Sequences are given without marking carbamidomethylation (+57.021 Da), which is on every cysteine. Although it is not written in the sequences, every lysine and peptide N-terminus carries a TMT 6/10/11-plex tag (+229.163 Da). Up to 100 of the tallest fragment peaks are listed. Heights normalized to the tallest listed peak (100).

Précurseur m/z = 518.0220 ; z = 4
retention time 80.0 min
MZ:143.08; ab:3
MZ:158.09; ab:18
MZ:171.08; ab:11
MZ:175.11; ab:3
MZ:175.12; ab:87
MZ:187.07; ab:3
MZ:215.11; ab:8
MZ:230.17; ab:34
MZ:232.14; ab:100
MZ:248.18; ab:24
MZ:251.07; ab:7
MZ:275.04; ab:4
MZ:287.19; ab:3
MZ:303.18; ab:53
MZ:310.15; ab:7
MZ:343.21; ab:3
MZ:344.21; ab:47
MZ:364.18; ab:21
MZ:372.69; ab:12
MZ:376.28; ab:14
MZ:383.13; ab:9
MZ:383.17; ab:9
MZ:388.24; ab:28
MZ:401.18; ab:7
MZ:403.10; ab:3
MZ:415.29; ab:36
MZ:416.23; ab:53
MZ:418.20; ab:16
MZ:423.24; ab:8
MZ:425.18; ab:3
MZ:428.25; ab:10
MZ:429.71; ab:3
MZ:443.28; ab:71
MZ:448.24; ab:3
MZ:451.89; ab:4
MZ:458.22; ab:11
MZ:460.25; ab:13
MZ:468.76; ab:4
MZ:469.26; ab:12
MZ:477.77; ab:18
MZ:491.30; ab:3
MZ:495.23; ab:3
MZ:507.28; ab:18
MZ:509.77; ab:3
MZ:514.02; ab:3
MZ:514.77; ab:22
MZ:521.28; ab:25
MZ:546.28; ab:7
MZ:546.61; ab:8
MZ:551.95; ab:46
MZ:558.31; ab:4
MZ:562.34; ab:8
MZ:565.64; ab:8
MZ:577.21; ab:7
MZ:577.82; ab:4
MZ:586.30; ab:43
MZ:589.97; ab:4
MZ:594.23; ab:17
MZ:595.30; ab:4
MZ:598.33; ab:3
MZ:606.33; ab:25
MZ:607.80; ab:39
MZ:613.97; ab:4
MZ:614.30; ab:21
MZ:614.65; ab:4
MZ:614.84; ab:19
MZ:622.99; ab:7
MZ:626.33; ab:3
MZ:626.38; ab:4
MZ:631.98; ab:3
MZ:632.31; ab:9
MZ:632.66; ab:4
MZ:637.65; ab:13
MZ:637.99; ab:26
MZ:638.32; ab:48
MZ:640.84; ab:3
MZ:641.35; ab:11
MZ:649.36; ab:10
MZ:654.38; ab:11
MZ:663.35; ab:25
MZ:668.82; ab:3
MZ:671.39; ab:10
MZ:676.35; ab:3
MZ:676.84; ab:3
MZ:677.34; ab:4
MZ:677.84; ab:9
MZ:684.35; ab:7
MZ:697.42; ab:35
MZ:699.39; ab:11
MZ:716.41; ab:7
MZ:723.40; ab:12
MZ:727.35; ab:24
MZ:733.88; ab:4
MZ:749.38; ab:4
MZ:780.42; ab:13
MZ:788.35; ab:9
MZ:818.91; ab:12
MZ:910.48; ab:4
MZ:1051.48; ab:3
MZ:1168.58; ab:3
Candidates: {"GEP[+15.9949]GLRGEIGNP[+15.9949]GRDGAR": "favoured"}
Neutral mass: 2068.059 Da
Assignments: 143.08 int. P[+15.9949]G-CO | 158.09 y1-NH3 | 171.08 int. P[+15.9949]G | 175.12 y1 | 187.07 int. GE | 230.17 tag ion | 287.19 b1 | 303.18 y3 | 364.18 y7-NH3 2+ | 372.69 y7 2+ | 388.24 a2 | 401.18 y4-NH3 | 416.23 b2 | 418.20 y4 | 428.25 b6 2+ | 429.71 y8 2+ | 448.24 b7-NH3 2+ | 458.22 y9 2+ | 514.77 y10 2+ | 521.28 b8 2+ | 551.95 y16 3+ | 558.31 a4 | 577.82 b9 2+ | 586.30 b4 | 606.33 b10 2+ | 607.80 y12 2+ | 614.30 y6-NH3 | 626.33 int. P[+15.9949]GLRGE | 663.35 b11 2+ | 671.39 a5 | 676.84 y13-H2O 2+ | 677.34 y13-NH3 2+ | 699.39 b5 | 727.35 y7-NH3 | 733.88 y14-NH3 2+ | 818.91 y16-NH3 2+

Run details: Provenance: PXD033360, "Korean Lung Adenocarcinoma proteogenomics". Organism(s): Homo sapiens. The sample: material: lung tissue; clinical group: never-smoker lung adenocarcinoma without EGFR or ALK alteration; extract: tryptic peptides, high-pH reversed-phase fraction, global proteome; fraction: 19. Digestion enzyme: trypsin. MS2 spectra: HCD, acquired on Q Exactive.